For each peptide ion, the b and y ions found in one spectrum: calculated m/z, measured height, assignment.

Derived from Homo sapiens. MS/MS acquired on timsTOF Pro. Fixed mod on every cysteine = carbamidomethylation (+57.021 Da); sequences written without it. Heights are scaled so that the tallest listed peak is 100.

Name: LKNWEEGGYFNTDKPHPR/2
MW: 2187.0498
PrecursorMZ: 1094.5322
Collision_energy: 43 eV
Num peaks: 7
409.2306 95 y3
506.2834 16 y4
634.3784 15 y5
671.3511 100 b5
1077.5000 64 b9
1111.5643 81 y9
1331.6492 33 y11

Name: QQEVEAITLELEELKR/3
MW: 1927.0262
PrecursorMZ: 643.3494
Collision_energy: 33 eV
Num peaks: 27
257.1244 14 b2
303.2139 28 y2
337.6952 12 y5²⁺
386.1670 14 b3
394.2372 15 y6²⁺
416.2980 21 y3
458.7585 8 y7²⁺
485.2354 12 b4
515.3006 28 y8²⁺
545.3406 30 y4
565.8244 38 y9²⁺
614.2780 8 b5
622.3665 26 y10²⁺
657.8850 12 y11²⁺
674.3832 31 y5
685.3151 7 b6
722.4063 64 y12²⁺
771.9405 22 y13²⁺
787.4672 78 y6
798.3992 8 b7
836.4618 19 y14²⁺
899.4469 8 b8
900.4911 4 y15²⁺
916.5098 100 y7
1029.5939 11 y8
1130.6416 14 y9
1141.5735 17 b10

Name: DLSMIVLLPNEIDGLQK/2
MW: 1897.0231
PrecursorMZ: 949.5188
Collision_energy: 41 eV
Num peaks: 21
229.1183 17 b2
275.1714 9 y2
316.1503 27 b3
388.2554 8 y3
445.2769 20 y4
447.1908 49 b4
560.2748 68 b5
560.3038 11 y5
659.3433 99 b6
673.3879 20 y6
772.4274 55 b7
802.4305 8 y7
885.5114 21 b8
916.4734 14 y8
1013.5262 100 y9
1126.6102 46 y10
1239.6943 30 y11
1338.7338 10 b12
1338.7627 14 y12
1451.8468 3 y13
1510.7821 8 b14

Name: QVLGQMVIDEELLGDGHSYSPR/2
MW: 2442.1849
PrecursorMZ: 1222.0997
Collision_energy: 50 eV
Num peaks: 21
228.1343 100 b2
272.1717 83 y2
341.2183 24 b3
359.2037 70 y3
398.2398 35 b4
522.2671 57 y4
526.2984 37 b5
609.2991 11 y5
657.3389 22 b6
746.3580 45 y6
756.4073 10 b7
803.3795 37 y7
869.4913 26 b8
918.4064 34 y8
975.4279 37 y9
984.5183 22 b9
1113.5609 21 b10
1201.5961 54 y11
1242.6035 28 b11
1459.6812 12 y13
1687.7922 43 y15

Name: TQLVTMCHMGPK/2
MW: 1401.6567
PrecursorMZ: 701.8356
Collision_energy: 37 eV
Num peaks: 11
230.1135 92 b2
301.1870 51 y3
343.1976 57 b3
432.2275 31 y4
442.2660 100 b4
543.3137 88 b5
569.2864 50 y5
729.3171 97 y6
860.3575 38 y7
961.4052 34 y8
1060.4736 25 y9

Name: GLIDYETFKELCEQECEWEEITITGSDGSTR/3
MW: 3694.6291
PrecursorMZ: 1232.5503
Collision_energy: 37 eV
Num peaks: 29
363.1987 13 y3
420.2201 46 y4
535.2471 100 y5
554.2856 85 y11²⁺
622.2791 28 y6
679.3005 94 y7
691.3297 28 b6
780.3483 59 y8
792.3774 49 b7
799.8740 46 b13²⁺
840.8892 13 y15²⁺
893.4323 74 y9
928.4246 51 b15²⁺
985.4258 12 y17²⁺
994.4800 64 y10
1049.4551 29 y18²⁺
1072.9612 12 b17²⁺
1107.5641 15 y11
1113.9764 27 y19²⁺
1166.0009 13 b18²⁺
1193.9917 61 y20²⁺
1196.5834 48 b10
1230.5221 79 b19²⁺
1236.6067 32 y12
1295.0435 53 b20²⁺
1351.5854 60 b21²⁺
1365.6492 13 y13
1402.1093 73 b22²⁺
1458.6514 61 b23²⁺

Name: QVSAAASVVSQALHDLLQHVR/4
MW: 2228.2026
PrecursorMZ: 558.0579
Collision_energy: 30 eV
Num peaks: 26
274.1874 21 y2
315.1663 14 b3
386.2034 35 b4
411.2463 61 y3
440.7536 30 y7²⁺
457.2405 17 b5
509.2831 55 y8²⁺
528.2776 5 b6
539.3049 14 y4
565.8251 35 y9²⁺
601.3436 35 y10²⁺
615.3097 42 b7
652.3889 19 y5
665.3729 21 y11²⁺
708.8890 53 y12²⁺
714.3781 5 b8
758.4232 100 y13²⁺
765.4730 13 y6
807.9573 10 y14²⁺
813.4465 5 b9
851.4734 29 y15²⁺
880.4999 28 y7
886.9919 19 y16²⁺
922.5105 43 y17²⁺
1017.5588 13 y8
1130.6429 13 y9